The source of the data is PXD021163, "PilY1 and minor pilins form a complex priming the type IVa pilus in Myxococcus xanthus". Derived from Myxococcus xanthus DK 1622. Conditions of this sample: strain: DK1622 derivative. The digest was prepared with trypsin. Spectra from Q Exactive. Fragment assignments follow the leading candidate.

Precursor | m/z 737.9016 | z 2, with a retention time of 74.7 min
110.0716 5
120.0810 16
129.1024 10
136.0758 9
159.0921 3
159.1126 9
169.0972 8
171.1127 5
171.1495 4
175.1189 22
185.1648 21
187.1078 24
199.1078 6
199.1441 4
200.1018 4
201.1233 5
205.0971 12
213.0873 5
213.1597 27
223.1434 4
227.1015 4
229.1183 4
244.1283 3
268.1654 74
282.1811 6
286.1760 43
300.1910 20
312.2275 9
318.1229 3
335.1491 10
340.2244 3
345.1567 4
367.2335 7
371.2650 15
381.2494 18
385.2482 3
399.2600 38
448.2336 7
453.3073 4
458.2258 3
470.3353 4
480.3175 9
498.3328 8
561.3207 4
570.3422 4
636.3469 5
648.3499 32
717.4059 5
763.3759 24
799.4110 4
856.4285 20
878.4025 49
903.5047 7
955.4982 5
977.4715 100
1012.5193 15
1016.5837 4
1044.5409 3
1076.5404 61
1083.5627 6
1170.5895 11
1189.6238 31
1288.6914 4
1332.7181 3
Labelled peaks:
175.1189,y1 +R
335.1491,y2 +C[Carbamidomethyl]
448.2336,y3 +I
561.3207,y4 +L
648.3499,y5 +S
763.3759,y6 +D
878.4025,y7 +D
977.4715,y8 +V
1076.5404,y9 +V
1189.6238,y10 +L
1288.6914,y11 +V
187.1078,b2 +VS
286.1760,b3 +V
399.2600,b4 +L
498.3328,b5 +V
318.1229,y2-NH3
169.0972,b2-H2O
268.1654,b3-H2O
381.2494,b4-H2O
480.3175,b5-H2O
159.1126,a2
371.2650,a4
470.3353,a5
171.1495,int(VV-CO)
185.1648,int(VL-CO)
199.1441,int(VV)
201.1233,int(SL)
213.1597,int(VL)
282.1811,int(SVL-H2O)
300.1910,int(SVL)
312.2275,int(VLV)
Interpretation: VSVLVVDDSLIC[Carbamidomethyl]R (near certain)
Modifications: carbamidomethylation on C12
Precursor mass error: +1.7 ppm
Bonds covered: 11 of 12
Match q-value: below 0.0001
Organism: Myxococcus xanthus
Stretches of unproven order: V1-S2